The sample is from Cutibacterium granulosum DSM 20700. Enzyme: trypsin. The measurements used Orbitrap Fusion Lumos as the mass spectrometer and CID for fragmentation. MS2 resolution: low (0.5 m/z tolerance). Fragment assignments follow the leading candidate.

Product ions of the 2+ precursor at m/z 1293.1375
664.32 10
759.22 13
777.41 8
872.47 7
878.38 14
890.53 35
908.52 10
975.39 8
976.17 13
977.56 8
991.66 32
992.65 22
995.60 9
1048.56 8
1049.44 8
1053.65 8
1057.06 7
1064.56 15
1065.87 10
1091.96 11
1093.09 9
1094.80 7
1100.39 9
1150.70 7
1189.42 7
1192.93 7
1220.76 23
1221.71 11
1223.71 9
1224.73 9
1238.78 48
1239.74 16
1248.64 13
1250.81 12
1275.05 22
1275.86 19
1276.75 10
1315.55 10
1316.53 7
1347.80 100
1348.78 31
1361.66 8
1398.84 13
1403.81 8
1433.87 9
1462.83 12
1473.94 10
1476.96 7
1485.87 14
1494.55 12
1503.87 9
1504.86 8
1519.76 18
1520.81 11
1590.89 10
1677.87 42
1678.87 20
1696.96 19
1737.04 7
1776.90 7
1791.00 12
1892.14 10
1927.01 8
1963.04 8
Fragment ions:
664.32,y6
777.41,y7 or b8-H2O
890.53,b9-H2O
908.52,b9
977.56,b10-H2O
995.60,b10
1048.56,b11-H2O
1064.56,y10
1094.80,y23-H2O 2+
1220.76,b13-H2O
1221.71,b13-H2O M+1
1238.78,b13
1239.74,b13 M+1
1250.81,y12
1347.80,y13
1348.78,y13 M+1
1462.83,y14
1503.87,b16-H2O
1504.86,b16-H2O M+1
1519.76,y15
1520.81,y15 M+1
1590.89,y16
1677.87,y17
1678.87,y17 M+1
1791.00,y18
1892.14,y19
1963.04,y20
ID: EHIAATATISAGDPSVGETIAEAMDK
P(correct): 0.90
Runners-up: -
Modified residues: none; Elemental formula: C108H177N29O42S; Calculated mass: 2584.2327 Da; Precursor error: +10.7 ppm; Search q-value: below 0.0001